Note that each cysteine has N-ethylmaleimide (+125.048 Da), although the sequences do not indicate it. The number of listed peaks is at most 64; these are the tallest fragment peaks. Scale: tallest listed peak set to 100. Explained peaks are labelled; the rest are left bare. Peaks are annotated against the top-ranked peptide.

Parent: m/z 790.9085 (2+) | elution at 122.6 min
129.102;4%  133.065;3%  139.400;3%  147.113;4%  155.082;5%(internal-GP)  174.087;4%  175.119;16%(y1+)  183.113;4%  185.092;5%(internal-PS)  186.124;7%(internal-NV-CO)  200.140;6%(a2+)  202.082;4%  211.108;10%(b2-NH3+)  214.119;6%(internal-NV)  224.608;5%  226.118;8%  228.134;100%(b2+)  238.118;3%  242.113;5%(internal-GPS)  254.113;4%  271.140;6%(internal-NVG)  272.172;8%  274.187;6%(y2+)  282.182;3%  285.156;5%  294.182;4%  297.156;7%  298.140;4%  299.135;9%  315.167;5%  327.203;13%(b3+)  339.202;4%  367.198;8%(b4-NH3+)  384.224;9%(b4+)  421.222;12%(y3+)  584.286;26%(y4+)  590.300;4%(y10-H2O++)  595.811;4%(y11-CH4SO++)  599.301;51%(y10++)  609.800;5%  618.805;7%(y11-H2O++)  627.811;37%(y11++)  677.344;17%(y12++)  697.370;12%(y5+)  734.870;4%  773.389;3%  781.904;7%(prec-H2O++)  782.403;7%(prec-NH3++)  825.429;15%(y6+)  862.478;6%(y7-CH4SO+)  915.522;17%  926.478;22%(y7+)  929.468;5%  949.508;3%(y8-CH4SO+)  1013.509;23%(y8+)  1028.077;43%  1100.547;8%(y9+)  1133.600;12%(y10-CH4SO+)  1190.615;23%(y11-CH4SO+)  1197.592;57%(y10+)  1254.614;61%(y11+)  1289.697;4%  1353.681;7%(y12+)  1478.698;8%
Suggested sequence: LNVGPSSTQLYM(ox)VR, almost certain
Formula: C68H113N19O22S | Precursor mass error: -0.2 ppm | Bond coverage: 12 of 13 | Measured neutral mass: 1579.802 Da | Order not shown by the fragments: L1-N2

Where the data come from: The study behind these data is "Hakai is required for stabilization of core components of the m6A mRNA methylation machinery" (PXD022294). The sample analysed here came from Drosophila melanogaster. Proteins were digested with trypsin. Spectra from Q Exactive Plus, fragmentation method HCD.